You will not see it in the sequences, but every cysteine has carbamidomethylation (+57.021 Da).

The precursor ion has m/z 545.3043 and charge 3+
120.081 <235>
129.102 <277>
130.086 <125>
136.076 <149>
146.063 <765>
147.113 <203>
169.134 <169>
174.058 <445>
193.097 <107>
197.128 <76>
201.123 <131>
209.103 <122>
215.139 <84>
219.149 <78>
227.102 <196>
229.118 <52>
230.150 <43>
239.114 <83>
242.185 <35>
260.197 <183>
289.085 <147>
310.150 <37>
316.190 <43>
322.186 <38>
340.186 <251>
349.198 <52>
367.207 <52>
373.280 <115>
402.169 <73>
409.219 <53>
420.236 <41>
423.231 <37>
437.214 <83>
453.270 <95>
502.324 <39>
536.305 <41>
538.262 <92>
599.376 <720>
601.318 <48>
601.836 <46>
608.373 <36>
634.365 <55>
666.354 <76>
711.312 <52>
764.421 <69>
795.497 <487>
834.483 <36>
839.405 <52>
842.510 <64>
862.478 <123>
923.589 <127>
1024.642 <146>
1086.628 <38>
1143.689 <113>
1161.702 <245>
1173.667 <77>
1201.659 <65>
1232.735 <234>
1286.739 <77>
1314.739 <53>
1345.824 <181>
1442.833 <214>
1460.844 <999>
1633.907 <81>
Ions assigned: 147.113 y1; 260.197 y2; 373.280 y3; 502.324 y4; 599.376 y5; 795.497 y7; 923.589 y8; 1024.642 y9; 1161.702 y10; 1232.735 y11; 1345.824 y12; 1460.844 y13; 174.058 b1; 289.085 b2; 402.169 b3; 711.312 b6; 839.405 b7; 129.102 y1-H2O; 130.086 y1-NH3; 242.185 y2-H2O; 1143.689 y10-H2O; 1442.833 y13-H2O; 146.063 a1; 1633.907 precursor; 169.134 internal PV-CO; 197.128 internal PV; 201.123 internal DL-CO; 209.103 internal AH; 227.102 internal PE; 229.118 internal DL; 230.150 internal TK; 239.114 internal HT; 310.150 internal AHT; 322.186 internal LAH; 340.186 internal PEI; 349.198 internal HTK-H2O; 367.207 internal HTK; 423.231 internal LAHT; 437.214 internal DLAH; 453.270 internal PEIL; 536.305 internal PVPEI
Best candidate: [Acetyl]-MDLAHTKPVPEILK, secure
Modified residues: acetylation on the N-terminus
Formula: C74H124N18O21S
Calculated monoisotopic mass: 1632.8909 Da
Intensity explained: 81%
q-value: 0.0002
Protein match: Calcium-transporting ATPase (NEMVEDRAFT_v1g160437, A7RM93)
Neutral mass: 1632.891 Da
Order not fixed by the main ion series: P8-V9

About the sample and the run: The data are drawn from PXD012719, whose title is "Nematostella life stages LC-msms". The biological material was derived from Nematostella vectensis. Digestion of the proteins employed trypsin. Instrument: Q Exactive. Peaks come from MaxQuant's processed lists, in which most multiply charged fragments are given as 1+.